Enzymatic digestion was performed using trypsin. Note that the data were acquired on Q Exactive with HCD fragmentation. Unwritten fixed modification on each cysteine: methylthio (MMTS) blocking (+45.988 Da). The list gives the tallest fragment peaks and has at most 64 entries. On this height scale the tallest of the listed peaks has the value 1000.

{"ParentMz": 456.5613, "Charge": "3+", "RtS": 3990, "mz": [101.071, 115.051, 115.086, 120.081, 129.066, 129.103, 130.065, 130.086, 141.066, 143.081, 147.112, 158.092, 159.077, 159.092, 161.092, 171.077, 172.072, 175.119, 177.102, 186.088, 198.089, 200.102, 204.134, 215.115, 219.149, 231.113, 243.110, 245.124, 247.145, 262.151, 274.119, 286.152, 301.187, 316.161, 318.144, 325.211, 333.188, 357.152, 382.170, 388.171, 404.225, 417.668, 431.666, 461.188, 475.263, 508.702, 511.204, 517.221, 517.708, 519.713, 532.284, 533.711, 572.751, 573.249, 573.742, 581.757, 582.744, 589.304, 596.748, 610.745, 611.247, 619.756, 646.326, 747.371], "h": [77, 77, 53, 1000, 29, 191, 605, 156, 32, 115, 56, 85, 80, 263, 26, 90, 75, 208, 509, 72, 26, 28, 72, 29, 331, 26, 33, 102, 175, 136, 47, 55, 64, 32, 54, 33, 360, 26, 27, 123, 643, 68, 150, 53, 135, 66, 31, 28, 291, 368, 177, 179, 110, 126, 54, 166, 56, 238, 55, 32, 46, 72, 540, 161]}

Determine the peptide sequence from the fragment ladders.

The precursor ion at m/z 456.5613 carries charge 3+, so its neutral mass is 1366.662 Da.

Reading from the C-terminal end, the y series starts at water plus a proton (19.018):
y1 175.119: +156.101 = R
y2 262.151: +87.032 = S
y3 333.188: +71.037 = A
y4 404.225: +71.037 = A
y5 475.263: +71.038 = A
y6 532.284: +57.021 = G
y7 589.304: +57.020 = G
y8 646.326: +57.022 = G
y9 747.371: +101.045 = T
MH+ exceeds the last y ion by 620.30, corresponding to a stretch that the mass alone does not identify

That gives [620.30 Da]TGGGAAASR; these steps do not settle the rest.

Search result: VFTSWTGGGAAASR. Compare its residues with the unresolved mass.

620.30 = VFTSW (calculated 620.296)
Whole peptide: calculated 1366.663 Da, measured 1366.662.

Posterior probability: 0.99
Marked peaks: internal GA-CO = 101.07 | internal GG = 115.05 | internal AA-CO = 115.09 | Imm-F = 120.08 | internal GA = 129.07 | internal TG-H2O = 141.07 | internal AA = 143.08 | y1-NH3 = 158.09 | internal TG = 159.08 | Imm-W = 159.09 | internal GGG = 172.07 | y1 = 175.12 | internal GGA = 186.09 | internal GAA = 200.10 | a2 = 219.15 | internal GGGA = 243.11 | y2-NH3 = 245.12 | b2 = 247.15 | y2 = 262.15 | internal SW = 274.12 | y7-H2O++ = 286.15 | y3-NH3 = 316.16 | y3 = 333.19 | y4 = 404.23 | y5 = 475.26 | y6 = 532.28 | y7 = 589.30 | y8 = 646.33 | y9 = 747.37